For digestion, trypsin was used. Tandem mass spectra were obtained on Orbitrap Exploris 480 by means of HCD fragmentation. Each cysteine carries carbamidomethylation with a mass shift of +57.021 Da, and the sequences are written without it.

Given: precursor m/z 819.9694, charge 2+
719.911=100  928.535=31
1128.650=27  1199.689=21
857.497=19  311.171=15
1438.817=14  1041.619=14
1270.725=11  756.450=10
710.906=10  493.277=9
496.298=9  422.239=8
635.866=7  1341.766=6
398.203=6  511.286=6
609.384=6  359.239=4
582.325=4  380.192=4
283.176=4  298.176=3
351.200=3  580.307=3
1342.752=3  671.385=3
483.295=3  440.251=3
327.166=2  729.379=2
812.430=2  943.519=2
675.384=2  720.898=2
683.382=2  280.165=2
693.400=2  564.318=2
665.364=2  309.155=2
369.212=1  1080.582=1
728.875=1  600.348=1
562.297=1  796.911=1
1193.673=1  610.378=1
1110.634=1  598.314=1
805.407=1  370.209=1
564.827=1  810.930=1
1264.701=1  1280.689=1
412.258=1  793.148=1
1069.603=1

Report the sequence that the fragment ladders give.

Precursor record: m/z 819.9694 | charge 2+ | neutral mass 1637.924 Da.

y series, C-terminal end first, starting from the mass of water plus a proton (19.018):
y? 359.239: +340.221 = an open gap
y? 496.298: +137.059 = H
y? 609.384: +113.086 = L/I
y? 756.450: +147.066 = F
y? 857.497: +101.047 = T
y? 928.535: +71.038 = A
y? 1041.619: +113.084 = L/I
y? 1128.650: +87.031 = S
y? 1199.689: +71.039 = A
y? 1270.725: +71.036 = A
y? 1341.766: +71.041 = A
y? 1438.817: +97.051 = P
What remains between the final y ion and the whole peptide (MH+)? 200.11 = possibly L/I + S, or T + V

b-ion ladder, read starting at the N-terminus, from a single proton (1.007):
b? 298.176: +297.169 = an open gap
b? 369.212: +71.036 = A
b? 440.251: +71.039 = A
b? 511.286: +71.035 = A
b? 598.314: +87.028 = S
b? 1280.689: +682.375 = an open gap
From the last b ion up to MH+ less water: 340.23 = an open gap

These steps get as far as [200.11]PAAASLATFLH[340.221], leaving the gaps open. Read L as L or I.

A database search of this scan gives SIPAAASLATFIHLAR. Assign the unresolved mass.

SI weighs 200.116, for the gap of 200.11.
LAR weighs 340.222, for the gap of 340.221.
The peptide's calculated mass is 1637.925 Da.

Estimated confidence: 99%
Fragment assignments:
y3: 359.239
y4: 496.298
y5: 609.384
y6: 756.450
y7: 857.497
y8: 928.535
y9: 1041.619
y10: 1128.650
y10++: 564.827
y11: 1199.689
y11++: 600.348
y12: 1270.725
y12++: 635.866
y13: 1341.766
y13++: 671.385
y14: 1438.817
y14++: 719.911
b3: 298.176
b4: 369.212
b5: 440.251
b6: 511.286
b7: 598.314
b13: 1280.689
y10-H2O: 1110.634
y14-H2O++: 710.906
b3-H2O: 280.165
b4-H2O: 351.200
b5-H2O: 422.239
b6-H2O: 493.277
b7-H2O: 580.307
a5: 412.258
a6: 483.295
int. PAAA: 311.171
int. PAAAS: 398.203